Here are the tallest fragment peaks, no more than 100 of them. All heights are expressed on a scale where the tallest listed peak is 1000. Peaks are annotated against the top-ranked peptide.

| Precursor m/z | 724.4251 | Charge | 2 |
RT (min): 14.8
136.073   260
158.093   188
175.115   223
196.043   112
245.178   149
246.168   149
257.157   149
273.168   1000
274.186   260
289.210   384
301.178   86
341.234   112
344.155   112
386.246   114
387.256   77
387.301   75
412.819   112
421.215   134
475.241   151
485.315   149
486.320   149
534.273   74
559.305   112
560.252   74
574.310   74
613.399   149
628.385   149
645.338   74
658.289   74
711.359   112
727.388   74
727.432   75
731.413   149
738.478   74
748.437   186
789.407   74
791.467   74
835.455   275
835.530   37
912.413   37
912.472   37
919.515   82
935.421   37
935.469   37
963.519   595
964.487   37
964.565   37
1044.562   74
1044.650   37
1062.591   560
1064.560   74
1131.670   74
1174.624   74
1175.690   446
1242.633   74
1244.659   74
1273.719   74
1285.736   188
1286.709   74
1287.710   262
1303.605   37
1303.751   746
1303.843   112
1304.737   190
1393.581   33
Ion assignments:
  175.115 y1
  274.186 y2
  748.437 y6
  835.455 y7
  963.519 y8
  1062.591 y9
  1175.690 y10
  273.168 b1
  386.246 b2
  485.315 b3
  1273.719 b10
  158.093 y1-NH3
  257.157 y2-NH3
  731.413 y6-NH3
  1044.562 b8-NH3
  136.073 immonium Y
Possible identities:
1. [iTRAQ4plex]-QIVQSPTYIVR (confidence 99%)
Modified residues: an iTRAQ 4-plex tag on the N-terminus; Theoretical neutral mass: 1446.8316 Da; Precursor mass error: +2.8 ppm; Share of listed intensity explained: 46%; Bond coverage: 7 of 10; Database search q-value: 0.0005; Protein match: Peptidase A1 (COLO4_20668, A0A1R3IXS2); Location: 87-97; Organism: Corchorus olitorius; Order taken from the database: P6-I9

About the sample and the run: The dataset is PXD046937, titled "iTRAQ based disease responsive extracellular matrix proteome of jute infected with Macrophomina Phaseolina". Sample species: Corchorus olitorius. The study asks how the extracellular matrix (cell wall) proteome of jute seedlings changes over time after infection with the stem rot fungus Macrophomina phaseolina. An uninfected control and samples taken at 24, 48 and 96 hours post infection were labelled with iTRAQ 4-plex, pooled, split by SCX into eight fractions and analysed by LC-MS/MS, with four biological replicates described. The sample: run type: fraction series; material: seedling extracellular matrix; extract: CaCl2-extracted cell wall proteins; itraq mix: uninfected control (114), Macrophomina phaseolina infected 24 h (115), 48 h (116), 96 h (117); fraction: SCX fraction 3. Proteolytic enzyme: trypsin. Instrument for these spectra: TripleTOF 6600.